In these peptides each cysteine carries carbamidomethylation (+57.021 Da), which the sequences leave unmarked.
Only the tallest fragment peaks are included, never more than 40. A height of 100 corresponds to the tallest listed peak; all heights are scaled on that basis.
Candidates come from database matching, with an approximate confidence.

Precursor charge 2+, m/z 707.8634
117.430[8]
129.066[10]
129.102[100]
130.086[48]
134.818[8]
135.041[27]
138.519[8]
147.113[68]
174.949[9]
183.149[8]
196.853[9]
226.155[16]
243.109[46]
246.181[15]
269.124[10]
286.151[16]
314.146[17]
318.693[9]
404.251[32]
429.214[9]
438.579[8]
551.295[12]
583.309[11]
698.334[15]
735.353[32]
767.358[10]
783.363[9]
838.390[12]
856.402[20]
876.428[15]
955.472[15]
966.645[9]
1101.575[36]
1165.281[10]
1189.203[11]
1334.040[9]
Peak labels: 147.11 [y(1) +K], 246.18 [y(2) +V], 404.25 [y(4) +SA], 876.43 [y(8)], 1101.58 [y(10) +PK], 551.30 [y(10)^2], 129.07 [b(2) +AG], 243.11 [b(3) +N], 314.15 [b(4) +A], 783.36 [b(8)], 129.10 [y(1)-H2O], 130.09 [y(1)-NH3], 286.15 [a(4)], 226.16 [PK internal], 583.31 [PKDEI internal], 698.33 [PKDEID internal]
Match: AGNAPKDEIDSAVK
Certainty: almost certain, 99%
Close rivals: none in contention
PTMs: none
Precursor error: +1.6 ppm
Explained intensity: 66%
Organism: Mus musculus

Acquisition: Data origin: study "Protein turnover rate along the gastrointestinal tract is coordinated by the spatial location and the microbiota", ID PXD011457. Sample: Mus musculus. Protease: trypsin. MS/MS fragmentation: HCD.